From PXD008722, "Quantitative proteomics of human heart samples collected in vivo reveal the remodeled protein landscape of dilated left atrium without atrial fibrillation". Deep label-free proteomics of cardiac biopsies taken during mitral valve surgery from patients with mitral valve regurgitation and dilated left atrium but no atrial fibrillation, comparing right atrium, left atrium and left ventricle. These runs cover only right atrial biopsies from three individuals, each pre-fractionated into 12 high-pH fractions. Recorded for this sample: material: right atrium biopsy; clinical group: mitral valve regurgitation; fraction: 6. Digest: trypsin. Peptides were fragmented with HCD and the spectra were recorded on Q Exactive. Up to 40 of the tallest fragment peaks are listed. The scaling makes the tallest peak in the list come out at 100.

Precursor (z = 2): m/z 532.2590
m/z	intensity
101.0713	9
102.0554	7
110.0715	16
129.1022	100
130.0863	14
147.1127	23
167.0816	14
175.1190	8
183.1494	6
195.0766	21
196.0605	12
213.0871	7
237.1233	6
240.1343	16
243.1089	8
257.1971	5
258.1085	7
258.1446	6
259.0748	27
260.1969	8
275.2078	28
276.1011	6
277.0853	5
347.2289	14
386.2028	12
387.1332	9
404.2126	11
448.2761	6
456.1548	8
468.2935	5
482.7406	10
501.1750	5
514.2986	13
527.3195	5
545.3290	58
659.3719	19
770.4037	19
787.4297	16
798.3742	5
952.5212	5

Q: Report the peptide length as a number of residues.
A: The peptide is 9 residues long.

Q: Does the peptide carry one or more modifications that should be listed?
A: Yes (oxidation on M2).

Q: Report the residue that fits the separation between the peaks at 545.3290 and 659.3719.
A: Difference 114.0429, in line with asparagine (N) (residue mass 114.0429).

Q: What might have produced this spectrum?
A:
#1 EM(ox)QNPTSLK | very high

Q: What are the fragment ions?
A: 147.11 [y1] | 260.20 [y2] | 347.23 [y3] | 448.28 [y4] | 545.33 [y5] | 659.37 [y6] | 787.43 [y7] | 277.09 [b2] | 129.10 [y1-H2O] | 130.09 [y1-NH3] | 527.32 [y5-H2O] | 770.40 [y7-NH3] | 213.09 [b2-CH4SO] | 259.07 [b2-H2O] | 387.13 [b3-H2O] | 501.18 [b4-H2O] | 102.06 [a1] | 243.11 [int. QN] | 276.10 [int. M(ox)Q] | 101.07 [imm Q]

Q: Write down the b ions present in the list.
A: b2.